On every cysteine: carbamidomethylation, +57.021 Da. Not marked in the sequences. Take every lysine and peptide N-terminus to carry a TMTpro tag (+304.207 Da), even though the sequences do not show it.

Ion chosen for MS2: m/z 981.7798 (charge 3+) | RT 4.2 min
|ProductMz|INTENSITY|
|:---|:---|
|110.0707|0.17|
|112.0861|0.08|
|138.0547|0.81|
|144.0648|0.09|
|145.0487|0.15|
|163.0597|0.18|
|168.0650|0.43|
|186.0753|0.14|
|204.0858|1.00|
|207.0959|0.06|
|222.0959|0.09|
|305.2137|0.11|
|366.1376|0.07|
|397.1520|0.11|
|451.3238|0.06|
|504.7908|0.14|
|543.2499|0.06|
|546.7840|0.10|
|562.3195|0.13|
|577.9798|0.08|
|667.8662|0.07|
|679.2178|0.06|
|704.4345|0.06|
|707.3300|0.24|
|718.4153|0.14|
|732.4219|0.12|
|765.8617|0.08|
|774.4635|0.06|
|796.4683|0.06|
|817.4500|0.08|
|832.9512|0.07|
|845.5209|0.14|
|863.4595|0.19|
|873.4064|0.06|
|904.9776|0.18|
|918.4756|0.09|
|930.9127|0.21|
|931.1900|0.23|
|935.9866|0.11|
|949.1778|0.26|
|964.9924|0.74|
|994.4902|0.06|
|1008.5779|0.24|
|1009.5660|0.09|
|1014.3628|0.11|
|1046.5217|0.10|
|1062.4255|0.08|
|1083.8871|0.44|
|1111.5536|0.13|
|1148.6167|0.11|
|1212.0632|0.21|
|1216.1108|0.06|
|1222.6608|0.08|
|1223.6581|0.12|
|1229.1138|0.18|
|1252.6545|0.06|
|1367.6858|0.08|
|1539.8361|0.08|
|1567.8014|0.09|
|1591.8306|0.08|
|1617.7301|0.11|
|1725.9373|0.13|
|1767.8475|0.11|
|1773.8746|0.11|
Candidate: QEGILYVDGASN[+1216.4229]R via the M+1 peak
Confidence in the match: high
Elemental formula: C114[13C]7H197N21[15N]2O60
Calculated monoisotopic mass: 2941.3247 Da
Protein's organism: Homo sapiens
Residues whose order the peaks leave open: Q1-E2, G3-I4, V7-D8, G9-R13
Ion assignments:
  204.0858 oxonium HexNAc
  138.0547 oxonium HexNAc fragment
  964.9924 Y1++
  168.0650 oxonium HexNAc-2H2O
  1008.5779 b6+
  863.4595 Y0++
  845.5209 b5+
  186.0753 oxonium HexNAc-H2O
  1725.9373 Y0+
  562.3195 b2+
  732.4219 b4+
  1223.6581 b8+ iso1
  305.2137 tag ion
  144.0648 oxonium HexNAc fragment
  1222.6608 b8+
  112.0861 immonium R-NH3
  366.1376 oxonium HexHexNAc
  873.4064 Y5+++
  994.4902 y9+

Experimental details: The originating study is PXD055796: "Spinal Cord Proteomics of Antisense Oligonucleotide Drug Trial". The specimen is from Homo sapiens. The protease here was trypsin. Tandem mass spectra were obtained on Orbitrap Astral by means of HCD fragmentation.